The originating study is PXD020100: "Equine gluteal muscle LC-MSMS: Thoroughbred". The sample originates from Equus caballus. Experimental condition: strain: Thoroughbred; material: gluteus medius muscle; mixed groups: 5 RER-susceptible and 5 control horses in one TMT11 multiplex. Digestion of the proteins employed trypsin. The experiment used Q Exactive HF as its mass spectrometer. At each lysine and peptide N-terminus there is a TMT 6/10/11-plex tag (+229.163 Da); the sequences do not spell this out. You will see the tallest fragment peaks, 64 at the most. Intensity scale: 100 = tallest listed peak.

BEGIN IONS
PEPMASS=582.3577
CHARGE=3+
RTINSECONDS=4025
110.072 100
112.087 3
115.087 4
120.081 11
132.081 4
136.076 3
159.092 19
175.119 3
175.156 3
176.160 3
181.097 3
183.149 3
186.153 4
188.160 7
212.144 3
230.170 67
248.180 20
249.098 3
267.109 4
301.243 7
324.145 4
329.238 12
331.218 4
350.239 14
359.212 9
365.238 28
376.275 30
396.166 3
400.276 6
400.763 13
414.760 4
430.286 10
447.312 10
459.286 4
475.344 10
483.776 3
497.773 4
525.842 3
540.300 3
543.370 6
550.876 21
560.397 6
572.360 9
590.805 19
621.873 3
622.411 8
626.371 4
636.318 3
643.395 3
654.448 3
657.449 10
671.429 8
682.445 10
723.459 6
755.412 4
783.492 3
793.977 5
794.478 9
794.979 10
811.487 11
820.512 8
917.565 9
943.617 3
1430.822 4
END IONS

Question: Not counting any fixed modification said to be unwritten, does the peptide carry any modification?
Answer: None.

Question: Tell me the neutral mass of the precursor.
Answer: 1744.051 Da [(m/z − 1.00728) × 3].

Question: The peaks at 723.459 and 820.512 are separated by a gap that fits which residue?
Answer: Difference 97.053, in line with proline (P) (residue mass 97.053).

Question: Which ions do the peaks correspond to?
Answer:
m/z 376.275: y1
m/z 475.344: y2
m/z 622.411: y3
m/z 723.459: y4
m/z 820.512: y5
m/z 917.565: y6
m/z 459.286: y6^2
m/z 329.238: b1
m/z 430.286: b2
m/z 543.370: b3
m/z 350.239: b4^2
m/z 414.760: b5^2
m/z 682.445: b4-NH3
m/z 811.487: b5-NH3
m/z 301.243: a1
m/z 112.087: immonium R-NH3
m/z 120.081: immonium F
m/z 230.170: whole tag

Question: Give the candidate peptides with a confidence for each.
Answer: VTLREPPTFVK
Probability: 99%
Close rivals: none

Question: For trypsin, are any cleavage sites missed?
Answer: Cleavage was missed after R4, for a total of 1.

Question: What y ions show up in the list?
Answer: y1, y2, y3, y4, y5 and y6.

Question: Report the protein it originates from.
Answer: Titin (TTN, A0A5F5PKC5), residues 4339 to 4349.